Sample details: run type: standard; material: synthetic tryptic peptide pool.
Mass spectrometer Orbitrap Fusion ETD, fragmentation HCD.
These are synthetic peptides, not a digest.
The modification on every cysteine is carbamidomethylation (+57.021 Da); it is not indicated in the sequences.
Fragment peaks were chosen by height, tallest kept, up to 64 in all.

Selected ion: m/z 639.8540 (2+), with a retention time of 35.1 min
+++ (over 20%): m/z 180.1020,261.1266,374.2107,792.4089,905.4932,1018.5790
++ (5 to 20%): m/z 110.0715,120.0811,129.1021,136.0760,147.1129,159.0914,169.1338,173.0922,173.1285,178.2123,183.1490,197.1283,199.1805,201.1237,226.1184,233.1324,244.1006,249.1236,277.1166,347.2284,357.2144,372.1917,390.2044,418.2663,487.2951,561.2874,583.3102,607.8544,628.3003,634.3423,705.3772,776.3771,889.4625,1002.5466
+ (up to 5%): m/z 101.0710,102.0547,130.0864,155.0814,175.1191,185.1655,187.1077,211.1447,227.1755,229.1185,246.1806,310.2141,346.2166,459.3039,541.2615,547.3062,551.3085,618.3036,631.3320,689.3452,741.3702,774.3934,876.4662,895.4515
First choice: LM(ox)ILSASEATVK 0.99
PTMs: oxidation on M2
Chemical formula: C55H99N13O19S
Calculated monoisotopic mass: 1277.6901 Da
Precursor error: +2.6 ppm
Intensity explained: 64%
Bond coverage: 11 of 11
Neutral mass: 1277.693 Da
Cleavage: one end was not made by the enzyme
Assigned peaks: 102.05: imm. E; 129.10: y1-H2O; 130.09: y1-NH3; 147.11: y1; 155.08: internal-AT-H2O; 173.09: internal-AT; 173.13: internal-LS-CO; 197.13: b2-CH4SO; 199.18: internal-IL-CO; 201.12: internal-LS; 227.18: internal-IL; 233.13: a2; 246.18: y2; 261.13: b2; 310.21: b3-CH4SO; 346.22: a3; 347.23: y3; 374.21: b3; 418.27: y4; 459.30: a4; 487.30: b4; 547.31: y5; 551.31: y11-CH4SO^2; 583.31: y11^2; 607.85: precursor-CH4SO^2; 634.34: y6; 705.38: y7; 774.39: y8-H2O; 792.41: y8; 905.49: y9; 1018.58: y10